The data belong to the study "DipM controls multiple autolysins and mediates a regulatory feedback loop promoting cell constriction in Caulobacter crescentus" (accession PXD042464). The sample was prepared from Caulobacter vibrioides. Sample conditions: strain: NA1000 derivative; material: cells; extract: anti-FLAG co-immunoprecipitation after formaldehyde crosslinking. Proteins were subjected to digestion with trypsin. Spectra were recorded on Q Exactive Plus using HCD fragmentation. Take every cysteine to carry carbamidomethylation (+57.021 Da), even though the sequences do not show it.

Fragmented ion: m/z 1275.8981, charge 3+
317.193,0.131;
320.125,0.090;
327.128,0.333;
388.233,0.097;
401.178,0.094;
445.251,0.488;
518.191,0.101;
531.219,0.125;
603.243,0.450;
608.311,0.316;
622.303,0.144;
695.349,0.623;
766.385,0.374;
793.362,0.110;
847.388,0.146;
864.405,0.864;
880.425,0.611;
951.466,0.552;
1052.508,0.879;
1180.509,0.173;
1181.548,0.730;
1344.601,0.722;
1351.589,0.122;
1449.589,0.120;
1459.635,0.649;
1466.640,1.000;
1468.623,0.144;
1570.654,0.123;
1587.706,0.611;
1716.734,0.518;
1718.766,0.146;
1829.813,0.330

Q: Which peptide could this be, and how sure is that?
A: KYGCIGNAPENFDPNDGFLEQDYETANASYGAAAR [0.99]

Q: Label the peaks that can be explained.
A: y3 (317.193), internal-DGF (320.125), internal-DPN (327.128), y4 (388.233), y5 (445.251), internal-PNDGF (531.219), internal-PENFD (603.243), y6 (608.311), b5 (622.303), y7 (695.349), y8 (766.385), b7 (793.362), b8-NH3 (847.388), b8 (864.405), y9 (880.425), y10 (951.466), y11 (1052.508), y22++ (1180.509), y12 (1181.548), y13 (1344.601), b12 (1351.589), b13-NH3 (1449.589), y14 (1459.635), b13 (1466.640), y15-NH3 (1570.654), y15 (1587.706), y16 (1716.734), y17 (1829.813)